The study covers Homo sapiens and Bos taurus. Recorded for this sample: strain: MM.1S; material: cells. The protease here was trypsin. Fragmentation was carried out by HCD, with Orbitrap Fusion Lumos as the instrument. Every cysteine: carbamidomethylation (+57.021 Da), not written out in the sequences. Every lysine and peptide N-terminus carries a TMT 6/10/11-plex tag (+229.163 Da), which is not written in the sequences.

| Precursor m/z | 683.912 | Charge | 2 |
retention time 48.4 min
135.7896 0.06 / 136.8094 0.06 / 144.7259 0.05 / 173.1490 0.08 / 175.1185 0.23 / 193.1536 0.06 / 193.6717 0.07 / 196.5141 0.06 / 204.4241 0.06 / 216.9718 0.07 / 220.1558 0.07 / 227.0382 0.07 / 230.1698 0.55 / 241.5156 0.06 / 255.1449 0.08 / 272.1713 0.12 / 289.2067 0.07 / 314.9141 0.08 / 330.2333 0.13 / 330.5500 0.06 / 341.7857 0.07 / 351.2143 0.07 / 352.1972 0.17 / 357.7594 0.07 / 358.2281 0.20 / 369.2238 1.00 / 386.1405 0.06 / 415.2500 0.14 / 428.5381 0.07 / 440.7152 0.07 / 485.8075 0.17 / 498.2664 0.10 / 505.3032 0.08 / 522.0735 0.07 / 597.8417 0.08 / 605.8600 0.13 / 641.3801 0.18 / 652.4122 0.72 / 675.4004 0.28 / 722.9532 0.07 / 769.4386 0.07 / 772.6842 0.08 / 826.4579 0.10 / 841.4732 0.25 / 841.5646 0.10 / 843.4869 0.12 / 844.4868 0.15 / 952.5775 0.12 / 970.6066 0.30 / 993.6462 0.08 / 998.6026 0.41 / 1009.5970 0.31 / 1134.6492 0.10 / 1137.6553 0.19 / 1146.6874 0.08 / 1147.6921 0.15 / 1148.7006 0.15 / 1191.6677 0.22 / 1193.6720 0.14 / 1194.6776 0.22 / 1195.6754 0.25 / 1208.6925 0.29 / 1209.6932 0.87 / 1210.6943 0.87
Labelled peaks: [(175.1185, "y1"), (272.1713, "y2"), (369.2238, "y3"), (498.2664, "y4"), (952.5775, "y6"), (1009.5970, "y7"), (505.3032, "y7++"), (358.2281, "b1"), (415.2500, "b2"), (998.6026, "b5"), (255.1449, "y2-NH3"), (351.2143, "y3-H2O"), (352.1972, "y3-NH3"), (330.2333, "a1"), (970.6066, "a5"), (675.4004, "parent-NH3++"), (641.3801, "int GPKE"), (230.1698, "cleaved tag")]
Proposed peptides:
1. QGPKEPPR 0.99
Modifications: only the fixed ones
Chemical formula: C55[13C]8H105N15[15N]2O16
Monoisotopic mass: 1365.8134 Da
Share of listed intensity explained: 39%
Protein match: Pre-B-cell leukemia transcription factor-interacting protein 1 (PBXIP1, Q96AQ6)
Neutral mass: 1365.809 Da
Order not shown by the fragments: P3-K4